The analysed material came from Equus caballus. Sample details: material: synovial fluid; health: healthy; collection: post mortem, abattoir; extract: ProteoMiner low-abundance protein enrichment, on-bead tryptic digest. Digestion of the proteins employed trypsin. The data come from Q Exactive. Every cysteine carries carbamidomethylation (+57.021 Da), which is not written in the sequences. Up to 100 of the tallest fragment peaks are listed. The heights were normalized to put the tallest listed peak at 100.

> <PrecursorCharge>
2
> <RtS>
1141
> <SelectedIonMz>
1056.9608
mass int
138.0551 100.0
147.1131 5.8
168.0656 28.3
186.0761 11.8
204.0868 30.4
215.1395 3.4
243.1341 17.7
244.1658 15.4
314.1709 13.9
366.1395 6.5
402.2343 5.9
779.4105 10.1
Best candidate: LEAVSQSSDMHCGHGDSAPK
Posterior probability: 90%
Modified residues: only the fixed ones
Mass error: +3.3 ppm
Residues whose order the peaks leave open: L1-E2, V4-D16, S17-A18
What each peak is:
y1+ 147.1131
y2+ 244.1658
y4+ 402.2343
b2+ 243.1341
b3+ 314.1709
a2+ 215.1395